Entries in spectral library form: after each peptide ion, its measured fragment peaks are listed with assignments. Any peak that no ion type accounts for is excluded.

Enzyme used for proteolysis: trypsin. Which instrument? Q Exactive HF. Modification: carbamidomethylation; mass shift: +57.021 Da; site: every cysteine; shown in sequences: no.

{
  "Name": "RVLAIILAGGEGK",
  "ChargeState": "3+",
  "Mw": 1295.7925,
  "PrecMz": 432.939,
  "mz_values": [147.112,157.133,185.127,185.164,204.133,213.159,390.196,440.296,447.218,518.255,525.385,553.379,631.338,638.469,666.463,779.549],
  "intensity_values": [2,6,6,18,26,3,6,30,53,74,27,100,33,20,83,3],
  "ion": ["y1","int(LA-CO)","int(LA)","int(VL-CO)","y2","int(VL)","y4","b4","y5","y6","a5","b5","y7","a6","b6","b7"]
}
Confidence: 0.99

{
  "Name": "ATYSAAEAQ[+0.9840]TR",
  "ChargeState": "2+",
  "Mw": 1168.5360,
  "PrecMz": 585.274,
  "mz_values": [145.097,173.091,175.118,276.166,318.143,476.245,605.286,676.324,747.360,834.393,997.454],
  "intensity_values": [7,16,29,16,10,28,32,77,62,100,36],
  "ion": ["a2","b2","y1","y2","b3-H2O","y4","y5","y6","y7","y8","y9"]
}
Confidence: 0.98